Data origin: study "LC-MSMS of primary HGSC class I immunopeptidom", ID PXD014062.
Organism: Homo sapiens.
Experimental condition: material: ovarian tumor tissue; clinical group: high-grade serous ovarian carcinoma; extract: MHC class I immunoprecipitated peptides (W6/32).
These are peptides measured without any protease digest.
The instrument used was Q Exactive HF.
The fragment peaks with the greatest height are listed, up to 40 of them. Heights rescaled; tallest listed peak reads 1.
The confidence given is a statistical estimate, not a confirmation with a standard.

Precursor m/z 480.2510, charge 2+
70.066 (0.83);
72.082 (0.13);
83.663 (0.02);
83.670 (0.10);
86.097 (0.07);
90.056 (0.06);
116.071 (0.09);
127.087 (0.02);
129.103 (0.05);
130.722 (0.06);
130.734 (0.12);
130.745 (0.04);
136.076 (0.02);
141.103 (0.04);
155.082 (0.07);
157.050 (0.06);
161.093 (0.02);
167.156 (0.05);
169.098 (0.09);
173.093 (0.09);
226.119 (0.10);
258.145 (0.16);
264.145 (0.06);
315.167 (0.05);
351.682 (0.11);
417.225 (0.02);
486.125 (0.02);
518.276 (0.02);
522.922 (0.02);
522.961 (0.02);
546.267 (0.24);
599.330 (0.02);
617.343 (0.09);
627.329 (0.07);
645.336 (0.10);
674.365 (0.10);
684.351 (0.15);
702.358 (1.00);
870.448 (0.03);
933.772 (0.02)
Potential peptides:
  RPYEVGPAA, probability 99%
Calculated monoisotopic mass: 958.4872 Da
Error: +0.2 ppm
Intensity explained: 79%
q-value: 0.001
Taxon: Homo sapiens
Measured neutral mass: 958.487 Da
Order not shown by the fragments: R1-Y3
Fragment annotation:
mz,ion
702.358,b6+
70.066,P immonium
546.267,b4+
258.145,y3+
684.351,b6-H2O+
72.082,V immonium
351.682,b6++
645.336,b5+
674.365,a6+
226.119,int GPA
169.098,int PA
617.343,a5+
627.329,b5-H2O+
155.082,int GP
90.056,y1+
315.167,y4+
141.103,int PA-CO
870.448,b8+
127.087,int GP-CO
518.276,a4+
136.076,Y immonium
161.093,y2+
417.225,b3+